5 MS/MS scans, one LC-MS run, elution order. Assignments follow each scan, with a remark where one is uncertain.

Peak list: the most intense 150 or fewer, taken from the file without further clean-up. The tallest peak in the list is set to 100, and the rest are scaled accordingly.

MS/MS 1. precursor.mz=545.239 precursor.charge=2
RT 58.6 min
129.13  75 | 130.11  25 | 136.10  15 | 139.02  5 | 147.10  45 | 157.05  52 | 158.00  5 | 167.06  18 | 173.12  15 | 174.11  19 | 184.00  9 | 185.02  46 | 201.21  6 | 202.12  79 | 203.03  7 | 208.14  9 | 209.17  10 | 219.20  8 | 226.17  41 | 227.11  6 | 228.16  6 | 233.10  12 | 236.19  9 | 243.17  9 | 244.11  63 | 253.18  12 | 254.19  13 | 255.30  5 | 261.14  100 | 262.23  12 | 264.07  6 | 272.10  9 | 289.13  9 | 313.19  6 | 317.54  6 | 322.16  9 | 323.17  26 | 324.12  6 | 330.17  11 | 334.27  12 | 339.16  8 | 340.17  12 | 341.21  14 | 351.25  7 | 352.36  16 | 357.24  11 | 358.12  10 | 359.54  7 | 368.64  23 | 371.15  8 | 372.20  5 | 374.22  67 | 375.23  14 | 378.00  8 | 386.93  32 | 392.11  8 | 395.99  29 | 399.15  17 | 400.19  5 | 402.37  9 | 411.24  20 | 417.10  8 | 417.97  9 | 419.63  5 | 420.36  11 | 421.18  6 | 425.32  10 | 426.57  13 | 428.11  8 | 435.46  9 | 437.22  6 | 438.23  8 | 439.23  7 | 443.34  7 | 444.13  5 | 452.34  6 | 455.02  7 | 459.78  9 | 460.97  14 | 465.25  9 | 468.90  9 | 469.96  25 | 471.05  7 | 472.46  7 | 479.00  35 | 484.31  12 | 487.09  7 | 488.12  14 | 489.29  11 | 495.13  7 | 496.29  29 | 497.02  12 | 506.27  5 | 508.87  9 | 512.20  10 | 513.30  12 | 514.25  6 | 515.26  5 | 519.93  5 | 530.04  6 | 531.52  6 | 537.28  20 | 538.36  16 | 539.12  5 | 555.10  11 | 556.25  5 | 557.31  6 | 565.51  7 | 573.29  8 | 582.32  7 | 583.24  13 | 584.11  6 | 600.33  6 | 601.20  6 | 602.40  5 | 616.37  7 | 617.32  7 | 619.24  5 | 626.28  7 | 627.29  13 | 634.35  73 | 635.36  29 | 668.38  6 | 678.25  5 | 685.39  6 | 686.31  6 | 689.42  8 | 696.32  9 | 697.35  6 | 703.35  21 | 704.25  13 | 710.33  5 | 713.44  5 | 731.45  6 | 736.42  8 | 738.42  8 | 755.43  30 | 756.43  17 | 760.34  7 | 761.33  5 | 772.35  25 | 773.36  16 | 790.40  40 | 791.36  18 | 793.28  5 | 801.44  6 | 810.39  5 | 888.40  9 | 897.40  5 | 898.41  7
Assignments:
147.10	y1 +K
374.22	y3 +LN
537.28	y4 +Y
634.35	y5 +P
888.40	y7 +SS[+79.9663]
202.12	b2 +SN
289.13	b3 +S
129.13	y1-18
243.17	y2-18
244.11	y2-17
357.24	y3-17
617.32	y5-17
703.35	y6-98
790.40	y7-98
184.00	b2-18
185.02	b2-17
272.10	b3-17
731.45	b7-98
174.11	a2
261.14	y2 or a3
496.29	parent-98^2
136.10	Y immonium
375.23	y3 13C
635.36	y5 13C
791.36	y7-98 13C
Likeliest peptide: SNSS[+79.9663]PYLNK
Chance of being right: 99%

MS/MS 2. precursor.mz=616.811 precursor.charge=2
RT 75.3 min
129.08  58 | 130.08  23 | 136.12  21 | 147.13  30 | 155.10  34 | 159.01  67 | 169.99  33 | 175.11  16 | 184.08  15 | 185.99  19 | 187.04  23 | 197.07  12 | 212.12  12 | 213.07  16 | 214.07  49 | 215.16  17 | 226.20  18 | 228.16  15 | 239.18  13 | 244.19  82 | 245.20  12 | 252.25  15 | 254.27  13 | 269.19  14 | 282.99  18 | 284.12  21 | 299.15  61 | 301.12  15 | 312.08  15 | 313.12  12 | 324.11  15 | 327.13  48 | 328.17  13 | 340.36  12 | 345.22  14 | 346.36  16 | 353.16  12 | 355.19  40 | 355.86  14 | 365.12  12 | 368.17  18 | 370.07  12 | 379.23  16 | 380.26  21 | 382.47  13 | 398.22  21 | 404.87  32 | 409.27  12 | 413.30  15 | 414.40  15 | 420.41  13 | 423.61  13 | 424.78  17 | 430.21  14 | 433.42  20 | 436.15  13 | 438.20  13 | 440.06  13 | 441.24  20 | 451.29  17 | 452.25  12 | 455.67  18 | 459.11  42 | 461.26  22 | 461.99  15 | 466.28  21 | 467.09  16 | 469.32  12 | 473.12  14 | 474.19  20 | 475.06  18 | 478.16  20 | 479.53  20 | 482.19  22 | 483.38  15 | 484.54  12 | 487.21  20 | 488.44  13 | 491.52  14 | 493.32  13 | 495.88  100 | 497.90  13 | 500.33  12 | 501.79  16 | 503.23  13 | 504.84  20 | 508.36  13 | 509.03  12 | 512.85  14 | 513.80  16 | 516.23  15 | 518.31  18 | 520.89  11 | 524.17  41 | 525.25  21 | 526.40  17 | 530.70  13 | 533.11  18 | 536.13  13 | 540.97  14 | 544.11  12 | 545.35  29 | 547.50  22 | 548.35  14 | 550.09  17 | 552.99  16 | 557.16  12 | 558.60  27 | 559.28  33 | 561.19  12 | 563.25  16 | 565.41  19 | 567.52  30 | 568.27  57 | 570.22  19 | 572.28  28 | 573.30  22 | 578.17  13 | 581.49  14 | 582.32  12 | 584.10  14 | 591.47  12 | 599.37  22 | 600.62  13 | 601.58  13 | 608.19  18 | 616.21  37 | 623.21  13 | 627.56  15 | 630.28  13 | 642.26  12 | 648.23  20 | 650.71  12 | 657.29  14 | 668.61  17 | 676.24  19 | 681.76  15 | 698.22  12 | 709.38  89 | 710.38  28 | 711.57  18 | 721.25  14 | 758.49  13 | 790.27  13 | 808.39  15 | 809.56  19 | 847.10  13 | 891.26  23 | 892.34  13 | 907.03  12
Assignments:
147.13	y1 +K
244.19	y2 +P
345.22	y3 +T
459.11	y4 +N
572.28	y5 +I
709.38	y6 +H
355.19	y6^2
808.39	y7 +V
404.87	y7^2
312.08	b3 +SGS[+79.9663]
524.17	b5 +IV
129.08	y1-18
495.88	y9-98^2
214.07	b3-98
327.13	b4-98
563.25	b6-98
568.27	parent-98^2
710.38	y6 13C
Likeliest peptide: SGS[+79.9663]IVHINTPK
Chance of being right: 80%
Alternatives: S[+79.9663]GSIVHINTPK, 20%

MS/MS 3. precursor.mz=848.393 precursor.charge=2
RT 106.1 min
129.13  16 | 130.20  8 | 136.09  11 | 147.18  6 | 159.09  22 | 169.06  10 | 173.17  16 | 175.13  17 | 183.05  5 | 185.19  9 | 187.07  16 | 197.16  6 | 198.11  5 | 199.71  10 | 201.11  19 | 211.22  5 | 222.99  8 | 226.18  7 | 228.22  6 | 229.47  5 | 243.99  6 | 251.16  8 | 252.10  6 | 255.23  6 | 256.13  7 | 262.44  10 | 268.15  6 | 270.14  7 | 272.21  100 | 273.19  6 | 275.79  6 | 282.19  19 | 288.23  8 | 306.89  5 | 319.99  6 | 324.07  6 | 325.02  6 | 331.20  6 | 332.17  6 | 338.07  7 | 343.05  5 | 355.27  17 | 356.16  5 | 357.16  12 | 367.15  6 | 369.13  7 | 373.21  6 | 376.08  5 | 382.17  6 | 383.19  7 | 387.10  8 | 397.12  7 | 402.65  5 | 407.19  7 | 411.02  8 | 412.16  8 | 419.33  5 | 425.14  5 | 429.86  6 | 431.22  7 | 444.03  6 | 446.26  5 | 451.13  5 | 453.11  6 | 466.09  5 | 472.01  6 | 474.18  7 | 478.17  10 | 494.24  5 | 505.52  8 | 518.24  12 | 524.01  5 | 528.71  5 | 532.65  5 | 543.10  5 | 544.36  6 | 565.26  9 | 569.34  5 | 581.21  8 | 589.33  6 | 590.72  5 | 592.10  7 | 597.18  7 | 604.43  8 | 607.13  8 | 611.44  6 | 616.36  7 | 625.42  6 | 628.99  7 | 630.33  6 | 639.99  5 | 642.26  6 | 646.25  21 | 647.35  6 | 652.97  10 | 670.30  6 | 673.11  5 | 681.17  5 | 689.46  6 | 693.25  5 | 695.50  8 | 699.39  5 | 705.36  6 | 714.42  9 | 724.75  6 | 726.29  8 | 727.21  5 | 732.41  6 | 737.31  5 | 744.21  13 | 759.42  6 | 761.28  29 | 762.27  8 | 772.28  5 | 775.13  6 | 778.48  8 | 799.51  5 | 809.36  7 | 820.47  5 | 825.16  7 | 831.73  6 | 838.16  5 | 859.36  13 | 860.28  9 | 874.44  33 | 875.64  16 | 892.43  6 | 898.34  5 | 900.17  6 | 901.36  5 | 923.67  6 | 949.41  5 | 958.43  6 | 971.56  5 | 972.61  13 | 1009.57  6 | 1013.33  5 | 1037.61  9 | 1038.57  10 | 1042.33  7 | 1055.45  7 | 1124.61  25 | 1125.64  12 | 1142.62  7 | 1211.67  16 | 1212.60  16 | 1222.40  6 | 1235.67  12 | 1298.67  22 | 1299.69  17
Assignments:
175.13	y1 +R
453.11	y3 +T[+79.9663]P
616.36	y4 +Y
744.21	y5 +Q
859.36	y6 +D
187.07	b2 +VS
387.10	b4 +LS
474.18	b5 +S
355.27	y3-98
518.24	y4-98
726.29	y5-18
761.28	y6-98
874.44	y7-98
1037.61	y8-98
1124.61	y9-98
1211.67	y10-98
1298.67	y11-98
169.06	b2-18
282.19	b3-18
369.13	b4-18
159.09	a2
446.26	a5
272.21	y2 or a3
646.25	y5-98 or y10-18^2
136.09	Y immonium
356.16	y3-98 13C
762.27	y6-98 13C
1125.64	y9-98 13C
1299.69	y11-98 13C
Likeliest peptide: VSLSSSYIDQYT[+79.9663]PR
Chance of being right: 99%

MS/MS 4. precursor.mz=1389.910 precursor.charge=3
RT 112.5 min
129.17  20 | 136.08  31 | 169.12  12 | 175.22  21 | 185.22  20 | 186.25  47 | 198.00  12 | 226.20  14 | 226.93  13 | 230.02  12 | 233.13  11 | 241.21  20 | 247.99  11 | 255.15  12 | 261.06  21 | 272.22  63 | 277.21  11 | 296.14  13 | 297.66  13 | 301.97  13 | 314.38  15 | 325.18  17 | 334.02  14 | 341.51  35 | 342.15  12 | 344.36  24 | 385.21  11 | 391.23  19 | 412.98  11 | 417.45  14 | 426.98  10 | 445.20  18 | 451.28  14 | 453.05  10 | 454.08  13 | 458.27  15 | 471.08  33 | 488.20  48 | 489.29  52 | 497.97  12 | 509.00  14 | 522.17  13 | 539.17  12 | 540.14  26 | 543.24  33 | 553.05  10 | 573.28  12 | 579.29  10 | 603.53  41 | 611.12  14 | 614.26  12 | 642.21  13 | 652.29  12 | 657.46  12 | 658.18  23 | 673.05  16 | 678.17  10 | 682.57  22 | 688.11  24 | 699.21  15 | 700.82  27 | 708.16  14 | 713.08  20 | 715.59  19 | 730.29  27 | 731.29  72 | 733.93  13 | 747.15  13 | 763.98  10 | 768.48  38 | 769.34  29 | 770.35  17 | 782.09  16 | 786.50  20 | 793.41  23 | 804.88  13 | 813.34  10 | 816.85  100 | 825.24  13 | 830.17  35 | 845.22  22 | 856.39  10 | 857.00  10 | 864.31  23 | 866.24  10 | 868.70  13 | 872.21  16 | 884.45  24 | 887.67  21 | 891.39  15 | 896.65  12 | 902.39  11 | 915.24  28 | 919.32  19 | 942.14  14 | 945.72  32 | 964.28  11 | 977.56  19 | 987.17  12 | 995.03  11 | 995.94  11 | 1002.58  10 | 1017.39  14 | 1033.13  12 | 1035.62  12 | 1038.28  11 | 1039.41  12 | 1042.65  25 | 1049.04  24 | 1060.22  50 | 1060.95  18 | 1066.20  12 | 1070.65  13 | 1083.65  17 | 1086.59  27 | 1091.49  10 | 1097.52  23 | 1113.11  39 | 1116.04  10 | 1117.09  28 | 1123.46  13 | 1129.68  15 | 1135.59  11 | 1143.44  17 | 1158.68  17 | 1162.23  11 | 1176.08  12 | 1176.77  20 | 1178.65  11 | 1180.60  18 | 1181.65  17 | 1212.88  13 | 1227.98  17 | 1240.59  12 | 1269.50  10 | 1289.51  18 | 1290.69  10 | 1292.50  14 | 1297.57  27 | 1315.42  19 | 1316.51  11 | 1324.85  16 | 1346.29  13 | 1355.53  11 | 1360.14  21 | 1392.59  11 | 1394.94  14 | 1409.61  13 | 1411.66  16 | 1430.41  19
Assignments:
175.22	y1 +R
272.22	y2 +P
488.20	y4 +SE
603.53	y5 +D
731.29	y6 +Q
830.17	y7 +V
1060.22	y9 +DD
1289.51	y11 +ND
1355.53	y22^2
277.21	b2 +IY
334.02	b3 +G
786.50	b7
1033.13	b18^2
816.85	y14-98^2
768.48	y13-98^2 or b7-18
945.72	y8 or y16-98^2
136.08	Y immonium
1290.69	y11 13C
Likeliest peptide: IYGKPVQEEDADIDNLPS[+79.9663]DEEPYT[+79.9663]NDDDVQDSEPR
Chance of being right: 40%
Alternatives: IYGKPVQEEDADIDNLPS[+79.9663]DEEPY[+79.9663]TNDDDVQDSEPR, 35%; IYGKPVQEEDADIDNLPSDEEPY[+79.9663]T[+79.9663]NDDDVQDSEPR, 20%

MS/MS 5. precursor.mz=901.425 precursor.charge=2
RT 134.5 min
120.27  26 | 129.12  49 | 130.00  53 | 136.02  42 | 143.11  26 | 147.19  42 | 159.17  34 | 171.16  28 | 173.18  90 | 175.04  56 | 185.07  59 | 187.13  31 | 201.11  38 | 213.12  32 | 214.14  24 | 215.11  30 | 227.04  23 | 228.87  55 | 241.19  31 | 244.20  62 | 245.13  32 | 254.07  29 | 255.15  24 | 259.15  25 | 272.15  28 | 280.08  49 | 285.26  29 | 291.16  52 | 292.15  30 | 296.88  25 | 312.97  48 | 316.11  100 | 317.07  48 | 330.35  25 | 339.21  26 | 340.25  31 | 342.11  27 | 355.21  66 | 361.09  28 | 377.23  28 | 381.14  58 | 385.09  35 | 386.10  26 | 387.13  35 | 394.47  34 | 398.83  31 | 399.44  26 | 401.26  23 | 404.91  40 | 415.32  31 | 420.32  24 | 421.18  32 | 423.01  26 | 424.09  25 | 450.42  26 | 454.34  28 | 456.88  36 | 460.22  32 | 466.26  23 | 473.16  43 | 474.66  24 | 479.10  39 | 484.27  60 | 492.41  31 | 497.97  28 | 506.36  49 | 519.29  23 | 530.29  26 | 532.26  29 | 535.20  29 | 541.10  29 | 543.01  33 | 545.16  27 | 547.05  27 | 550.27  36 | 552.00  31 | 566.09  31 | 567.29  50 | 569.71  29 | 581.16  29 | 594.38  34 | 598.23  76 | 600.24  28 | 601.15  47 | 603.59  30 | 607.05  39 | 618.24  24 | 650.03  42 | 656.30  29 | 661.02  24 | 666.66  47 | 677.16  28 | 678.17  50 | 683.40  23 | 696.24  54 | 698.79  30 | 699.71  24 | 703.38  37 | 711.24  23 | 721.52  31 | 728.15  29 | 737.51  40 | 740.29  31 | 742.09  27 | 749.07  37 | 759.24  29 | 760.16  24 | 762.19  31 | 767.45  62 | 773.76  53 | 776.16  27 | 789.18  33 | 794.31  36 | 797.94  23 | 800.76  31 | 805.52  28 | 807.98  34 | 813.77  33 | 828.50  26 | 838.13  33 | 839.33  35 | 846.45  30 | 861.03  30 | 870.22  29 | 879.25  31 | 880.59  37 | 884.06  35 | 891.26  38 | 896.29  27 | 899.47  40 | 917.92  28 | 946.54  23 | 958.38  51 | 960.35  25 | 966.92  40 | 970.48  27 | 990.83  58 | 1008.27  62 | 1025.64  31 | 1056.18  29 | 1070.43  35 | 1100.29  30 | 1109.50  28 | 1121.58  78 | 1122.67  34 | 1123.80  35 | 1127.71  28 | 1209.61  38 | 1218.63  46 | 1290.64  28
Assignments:
147.19	y1 +K
291.16	y3 +GS
420.32	y4 +E
567.29	y5 +F
696.24	y6 +E
767.45	y7 +A
484.27	y9^2 +SL
1121.58	y11 +PG
201.11	b2 +SL
316.11	b3 +D
415.32	b4 +V
129.12	y1-18
173.18	a2
1122.67	y11 13C
Likeliest peptide: SLDVVS[+79.9663]PGSLAEFEGSK
Chance of being right: 99%

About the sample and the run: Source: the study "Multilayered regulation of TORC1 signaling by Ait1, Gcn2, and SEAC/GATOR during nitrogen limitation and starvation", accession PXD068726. Taxonomy: Saccharomyces cerevisiae. The digest was prepared with trypsin. MS instrument: Orbitrap Fusion Lumos. Fragments were measured at unit resolution, so match them within 0.5 m/z.